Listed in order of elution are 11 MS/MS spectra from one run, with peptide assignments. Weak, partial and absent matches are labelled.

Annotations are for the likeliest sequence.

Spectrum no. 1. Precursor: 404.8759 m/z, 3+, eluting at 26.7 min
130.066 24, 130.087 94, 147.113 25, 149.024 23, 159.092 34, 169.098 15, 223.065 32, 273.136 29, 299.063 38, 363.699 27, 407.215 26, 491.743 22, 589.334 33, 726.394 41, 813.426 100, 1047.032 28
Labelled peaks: 130.09 (y_1-NH3), 147.11 (y_1), 159.09 (Imm-W), 363.70 (y_7^2), 407.22 (y_8^2), 491.74 (y_9-NH3^2), 589.33 (y_6), 726.39 (y_7), 813.43 (y_8)
Assignment: VNWSHNGTGIK
Match confidence: probable
Modified residues: none
Monoisotopic mass: 1211.6047 Da
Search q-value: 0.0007
From protein: Myomesin-1 (Myom1, Q62234)

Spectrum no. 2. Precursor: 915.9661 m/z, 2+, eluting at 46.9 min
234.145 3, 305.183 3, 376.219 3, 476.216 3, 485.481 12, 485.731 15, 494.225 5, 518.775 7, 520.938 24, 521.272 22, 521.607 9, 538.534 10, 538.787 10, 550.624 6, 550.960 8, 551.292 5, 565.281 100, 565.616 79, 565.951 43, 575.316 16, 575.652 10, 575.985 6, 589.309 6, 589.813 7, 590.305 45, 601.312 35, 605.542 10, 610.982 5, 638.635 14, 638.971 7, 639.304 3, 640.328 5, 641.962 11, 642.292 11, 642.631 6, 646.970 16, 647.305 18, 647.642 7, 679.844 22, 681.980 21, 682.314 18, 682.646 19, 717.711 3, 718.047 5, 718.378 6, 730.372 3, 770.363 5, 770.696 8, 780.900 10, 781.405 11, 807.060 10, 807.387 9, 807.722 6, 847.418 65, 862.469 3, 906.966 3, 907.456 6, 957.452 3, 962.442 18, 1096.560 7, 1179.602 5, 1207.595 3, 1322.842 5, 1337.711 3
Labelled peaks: 234.15 (y_2), 305.18 (y_3), 376.22 (y_4), 476.22 (b_4-H2O), 494.23 (b_4), 589.31 (b_5-H2O), 640.33 (y_6), 906.97 (precursor-H2O^2), 907.46 (precursor-NH3^2), 1096.56 (y_10), 1207.60 (y_11-NH3), 1337.71 (y_12)
Assignment: KSYDLQSQLQYTAASK
Match confidence: probable
Modified residues: none
Monoisotopic mass: 1829.9159 Da
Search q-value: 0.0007
From protein: Nebulin (Neb, A0A571BF58)

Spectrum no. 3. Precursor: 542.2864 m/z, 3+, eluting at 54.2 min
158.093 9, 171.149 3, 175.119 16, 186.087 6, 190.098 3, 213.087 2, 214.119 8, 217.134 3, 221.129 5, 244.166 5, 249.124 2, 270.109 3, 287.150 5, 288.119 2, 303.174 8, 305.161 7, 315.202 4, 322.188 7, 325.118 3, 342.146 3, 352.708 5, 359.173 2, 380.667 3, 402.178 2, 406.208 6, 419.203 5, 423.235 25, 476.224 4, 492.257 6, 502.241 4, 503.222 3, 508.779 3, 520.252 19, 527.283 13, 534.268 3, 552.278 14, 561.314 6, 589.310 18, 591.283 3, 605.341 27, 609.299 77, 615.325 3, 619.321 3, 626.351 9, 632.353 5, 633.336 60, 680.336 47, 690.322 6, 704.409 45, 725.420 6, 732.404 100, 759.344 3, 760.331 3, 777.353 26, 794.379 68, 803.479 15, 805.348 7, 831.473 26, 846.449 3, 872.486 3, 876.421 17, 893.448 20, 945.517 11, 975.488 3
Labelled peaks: 158.09 (y_1-NH3), 175.12 (y_1), 186.09 (int(NA)), 214.12 (int(VN)), 221.13 (int(TF-CO)), 249.12 (int(TF)), 270.11 (int(GET-H2O)), 287.15 (b_2-NH3), 288.12 (int(GET)), 305.16 (y_2-NH3), 322.19 (y_2), 402.18 (b_3-NH3), 406.21 (y_3-NH3), 419.20 (b_3), 423.24 (y_3), 492.26 (a_4), 502.24 (b_4-H2O), 503.22 (b_4-NH3), 508.78 (b_9^2), 520.25 (b_4), 534.27 (y_4-H2O), 552.28 (y_4), 591.28 (y_5-H2O), 605.34 (a_5), 609.30 (y_5), 615.33 (b_5-H2O), 633.34 (b_5), 680.34 (y_6), 704.41 (a_6), 732.40 (b_6), 777.35 (y_7-NH3), 794.38 (y_7), 803.48 (a_7), 831.47 (b_7), 876.42 (y_8-NH3), 893.45 (y_8), 945.52 (b_8), 975.49 (y_9-NH3)
Assignment: FRDTIVVNAGETFR
Match confidence: secure
Modified residues: none
Monoisotopic mass: 1623.8369 Da
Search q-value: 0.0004
From protein: Titin (Ttn, A2ASS6)
Likely interfering peptide: NPFVVPDAPK/2 at m/z 542.30, with 244.17 (y_2), 315.20 (y_3), 359.17 (b_3), 527.28 (y_5), 626.35 (y_6), 725.42 (y_7), 872.49 (y_8)

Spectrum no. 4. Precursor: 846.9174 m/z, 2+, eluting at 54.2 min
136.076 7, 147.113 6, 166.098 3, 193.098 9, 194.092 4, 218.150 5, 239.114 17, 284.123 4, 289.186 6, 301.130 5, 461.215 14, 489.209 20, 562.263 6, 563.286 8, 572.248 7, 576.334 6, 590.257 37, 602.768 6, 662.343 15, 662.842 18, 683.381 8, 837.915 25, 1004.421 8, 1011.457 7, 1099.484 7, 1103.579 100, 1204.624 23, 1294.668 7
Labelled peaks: 136.08 (Imm-Y), 147.11 (y_1), 218.15 (y_2), 239.11 (int(HT)), 284.12 (int(PAD)), 289.19 (y_3), 301.13 (int(YH)), 461.22 (a_4), 489.21 (b_4), 562.26 (a_5), 572.25 (b_5-H2O), 576.33 (y_6), 590.26 (b_5), 602.77 (b_11^2), 662.34 (y_13-H2O^2), 662.84 (y_13-H2O^2 iso1), 837.92 (precursor-H2O^2), 1004.42 (b_9), 1099.48 (b_10-H2O), 1103.58 (y_11), 1204.62 (y_12)
Assignment: TSYHTPADMLSVTAAK
Match confidence: secure
Modified residues: none
Monoisotopic mass: 1691.8189 Da
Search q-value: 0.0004
From protein: Nebulin (Neb, A0A571BF58)

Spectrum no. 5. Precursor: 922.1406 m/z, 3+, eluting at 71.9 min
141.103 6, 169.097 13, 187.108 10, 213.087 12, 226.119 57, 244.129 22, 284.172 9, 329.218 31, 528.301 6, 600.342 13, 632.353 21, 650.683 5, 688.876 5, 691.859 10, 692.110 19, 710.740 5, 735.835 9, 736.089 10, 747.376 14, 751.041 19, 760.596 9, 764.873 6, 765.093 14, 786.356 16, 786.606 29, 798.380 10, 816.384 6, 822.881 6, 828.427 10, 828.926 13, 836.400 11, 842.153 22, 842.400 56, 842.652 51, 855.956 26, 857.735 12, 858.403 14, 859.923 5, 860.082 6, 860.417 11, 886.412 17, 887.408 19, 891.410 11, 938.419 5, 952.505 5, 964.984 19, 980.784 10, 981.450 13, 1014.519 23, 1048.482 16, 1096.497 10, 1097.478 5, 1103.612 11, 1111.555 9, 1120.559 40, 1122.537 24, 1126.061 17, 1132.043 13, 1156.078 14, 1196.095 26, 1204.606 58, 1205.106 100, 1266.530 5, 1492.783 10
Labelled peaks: 169.10 (b_2-H2O), 187.11 (b_2), 226.12 (b_3-H2O), 244.13 (b_3), 284.17 (y_2), 828.43 (y_14^2), 828.93 (y_14^2 iso1), 964.98 (y_16^2), 1014.52 (y_17^2), 1111.56 (b_21-NH3^2), 1120.56 (y_19^2), 1156.08 (y_20^2), 1196.10 (y_21-NH3^2), 1204.61 (y_21^2), 1205.11 (y_21^2 iso1), 1492.78 (y_13)
Assignment: VSGLPAPDVSWYLNGRPVQSDELHK
Match confidence: probable
Modified residues: none
Monoisotopic mass: 2763.3980 Da
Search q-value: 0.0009
From protein: Myotilin (Myot, Q9JIF9)

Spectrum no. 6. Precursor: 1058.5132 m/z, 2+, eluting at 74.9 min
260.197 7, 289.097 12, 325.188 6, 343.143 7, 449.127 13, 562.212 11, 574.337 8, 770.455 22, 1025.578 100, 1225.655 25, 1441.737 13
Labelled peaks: 260.20 (y_2), 289.10 (int(C(+57.02)Q)), 325.19 (int(PVQ)), 449.13 (int(C(+57.02)C(+57.02)Q)), 562.21 (b_4), 574.34 (y_4), 770.46 (y_6), 1025.58 (y_9), 1225.66 (y_11), 1441.74 (y_13)
Assignment: LC(+57.02)C(+57.02)QLSEAEPGTPVQWLK
Match confidence: probable
Modified residues: carbamidomethylation on C2 and carbamidomethylation on C3
Monoisotopic mass: 2115.0129 Da
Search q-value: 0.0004
From protein: Obscurin (Obscn, A2AAJ9)

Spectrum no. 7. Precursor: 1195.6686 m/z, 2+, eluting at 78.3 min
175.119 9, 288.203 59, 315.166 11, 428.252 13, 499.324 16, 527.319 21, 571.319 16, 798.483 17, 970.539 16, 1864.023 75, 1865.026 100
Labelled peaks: 175.12 (y_1), 288.20 (y_2), 315.17 (b_3), 428.25 (b_4), 499.32 (a_5), 527.32 (b_5), 571.32 (y_5), 798.48 (y_7), 970.54 (y_9), 1864.02 (y_18), 1865.03 (y_18 iso1)
Assignment: AKDIVPGDIVEIAVGDKVPADIR
Match confidence: probable
Modified residues: none
Monoisotopic mass: 2389.3217 Da
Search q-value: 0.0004
From protein: Sarcoplasmic/endoplasmic reticulum calcium ATPase 2 (Atp2a2, O55143)

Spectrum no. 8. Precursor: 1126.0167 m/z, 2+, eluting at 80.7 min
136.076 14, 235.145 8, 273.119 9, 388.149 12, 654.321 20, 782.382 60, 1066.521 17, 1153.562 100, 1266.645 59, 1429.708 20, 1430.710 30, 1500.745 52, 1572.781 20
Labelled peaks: 136.08 (Imm-Y), 273.12 (int(SGQ)), 388.15 (int(DSGQ)), 654.32 (y_6), 782.38 (y_8), 1066.52 (y_11), 1153.56 (y_12), 1266.65 (y_13), 1429.71 (y_14), 1430.71 (y_14 iso1), 1500.75 (y_15)
Assignment: EDSGQYAAYISNAVGAAYSSAR
Match confidence: probable
Modified residues: none
Monoisotopic mass: 2250.0189 Da
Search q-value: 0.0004
From protein: Obscurin (Obscn, A2AAJ9)

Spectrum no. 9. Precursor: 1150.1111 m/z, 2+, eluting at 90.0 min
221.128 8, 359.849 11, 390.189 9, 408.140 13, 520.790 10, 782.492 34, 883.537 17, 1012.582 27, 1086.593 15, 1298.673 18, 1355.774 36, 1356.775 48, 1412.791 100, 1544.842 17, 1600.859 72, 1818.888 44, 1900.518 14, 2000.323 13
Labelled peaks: 782.49 (y_7), 883.54 (y_8), 1012.58 (y_9), 1355.77 (y_12), 1356.78 (y_12 iso1), 1412.79 (y_13), 1600.86 (y_15)
Assignment: IAAENSIGMGPFVETPNALVIR
Match confidence: probable
Modified residues: none
Monoisotopic mass: 2298.2042 Da
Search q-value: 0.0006
From protein: Titin (Ttn, A2ASS6)

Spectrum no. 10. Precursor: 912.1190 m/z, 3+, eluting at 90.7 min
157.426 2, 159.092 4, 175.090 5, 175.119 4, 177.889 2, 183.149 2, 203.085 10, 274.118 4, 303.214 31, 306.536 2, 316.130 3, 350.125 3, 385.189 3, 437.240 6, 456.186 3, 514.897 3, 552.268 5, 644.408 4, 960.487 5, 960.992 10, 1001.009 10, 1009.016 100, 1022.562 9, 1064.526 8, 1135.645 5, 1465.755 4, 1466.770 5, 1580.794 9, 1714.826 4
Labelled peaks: 159.09 (Imm-W), 175.09 (a_2), 175.12 (y_1), 203.09 (b_2), 274.12 (int(SW)), 303.21 (y_2), 316.13 (int(WE)), 385.19 (b_4-H2O), 437.24 (int(EPPL)), 552.27 (int(PPLED)), 644.41 (y_5), 960.49 (y_17^2), 960.99 (y_17^2 iso1), 1009.02 (y_18^2), 1022.56 (y_8), 1064.53 (y_19-H2O^2), 1135.65 (y_9), 1465.76 (y_13), 1466.77 (y_13 iso1), 1580.79 (y_14)
Assignment: AMLSWEPPLEDGGSEITNYIIDKR
Match confidence: probable
Modified residues: none
Monoisotopic mass: 2733.3320 Da
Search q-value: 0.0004
From protein: Titin (Ttn, A2ASS6)

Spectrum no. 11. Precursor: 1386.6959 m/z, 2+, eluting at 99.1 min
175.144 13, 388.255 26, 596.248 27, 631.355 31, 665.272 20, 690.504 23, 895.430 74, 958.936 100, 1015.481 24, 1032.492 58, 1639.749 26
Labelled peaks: 388.26 (y_3), 596.25 (b_5), 631.36 (y_5), 665.27 (b_6-H2O), 895.43 (b_8), 1032.49 (b_9)
Assignment: (-17.03)-QEAHFSLVHYAGTVDYNILGWLQK
Match confidence: uncertain

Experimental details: The sample analysed here came from Mus musculus. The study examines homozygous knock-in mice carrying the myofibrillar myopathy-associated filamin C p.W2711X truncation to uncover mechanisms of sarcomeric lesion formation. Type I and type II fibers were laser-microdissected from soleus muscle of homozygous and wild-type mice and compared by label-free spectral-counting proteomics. Conditions of this sample: material: soleus muscle fiber sarcoplasm, laser-microdissected; extract: tryptic digest. enzyme=trypsin. MS used: Q Exactive.